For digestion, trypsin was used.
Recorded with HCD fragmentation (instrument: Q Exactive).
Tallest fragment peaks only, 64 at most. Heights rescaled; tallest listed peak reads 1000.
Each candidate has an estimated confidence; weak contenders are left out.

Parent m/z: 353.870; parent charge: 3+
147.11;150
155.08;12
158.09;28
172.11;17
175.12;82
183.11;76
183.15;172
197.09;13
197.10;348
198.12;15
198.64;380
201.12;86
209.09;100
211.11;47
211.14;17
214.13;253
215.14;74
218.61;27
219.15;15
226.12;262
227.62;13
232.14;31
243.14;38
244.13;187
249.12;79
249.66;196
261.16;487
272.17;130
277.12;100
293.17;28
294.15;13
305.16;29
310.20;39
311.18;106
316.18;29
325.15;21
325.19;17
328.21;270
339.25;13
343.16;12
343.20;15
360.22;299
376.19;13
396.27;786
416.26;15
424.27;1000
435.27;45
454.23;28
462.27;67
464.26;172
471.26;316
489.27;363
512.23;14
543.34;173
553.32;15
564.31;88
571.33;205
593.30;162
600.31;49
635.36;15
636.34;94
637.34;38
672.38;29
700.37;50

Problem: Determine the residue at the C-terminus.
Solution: K = lysine.

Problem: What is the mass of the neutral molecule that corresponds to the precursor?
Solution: 1058.588 Da, calculated as (m/z − 1.00728) × 3.

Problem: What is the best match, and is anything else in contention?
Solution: GRPIFEVNK
ID confidence: 99%
Next best: none

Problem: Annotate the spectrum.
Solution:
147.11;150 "y1+"
155.08;12 "?"
158.09;28 "?"
172.11;17 "?"
175.12;82 "?"
183.11;76 "?"
183.15;172 "int(PI-CO)"
197.09;13 "?"
197.10;348 "b2-NH3+"
198.12;15 "?"
198.64;380 "?"
201.12;86 "?"
209.09;100 "?"
211.11;47 "?"
211.14;17 "int(PI)"
214.13;253 "b2+"
215.14;74 "?"
218.61;27 "?"
219.15;15 "?"
226.12;262 "?"
227.62;13 "?"
232.14;31 "?"
243.14;38 "y2-H2O+"
244.13;187 "y2-NH3+"
249.12;79 "int(FE-CO)"
249.66;196 "?"
261.16;487 "y2+"
272.17;130 "?"
277.12;100 "int(FE)"
293.17;28 "b3-H2O+"
294.15;13 "b3-NH3+"
305.16;29 "?"
310.20;39 "?"
311.18;106 "b3+"
316.18;29 "?"
325.15;21 "int(EVN-H2O)"
325.19;17 "?"
328.21;270 "?"
339.25;13 "?"
343.16;12 "int(EVN)"
343.20;15 "y3-NH3+"
360.22;299 "y3+"
376.19;13 "?"
396.27;786 "a4+"
416.26;15 "?"
424.27;1000 "b4+"
435.27;45 "?"
454.23;28 "?"
462.27;67 "?"
464.26;172 "?"
471.26;316 "y4-H2O+"
489.27;363 "y4+"
512.23;14 "?"
543.34;173 "a5+"
553.32;15 "?"
564.31;88 "?"
571.33;205 "b5+"
593.30;162 "?"
600.31;49 "?"
635.36;15 "?"
636.34;94 "y5+"
637.34;38 "?"
672.38;29 "a6+"
700.37;50 "b6+"

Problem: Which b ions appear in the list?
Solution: b2, b3, b4, b5 and b6.

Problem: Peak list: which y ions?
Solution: y1, y2, y3, y4 and y5.

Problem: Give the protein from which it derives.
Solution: SCY1-like protein 2 (Scyl2, A0A0G2JVC2), residues 263 to 271; it is shared, with other genes numbering 1.

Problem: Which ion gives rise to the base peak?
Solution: That peak, m/z 424.27, is b4+: the first 4 residues (GRPI), charge 1+.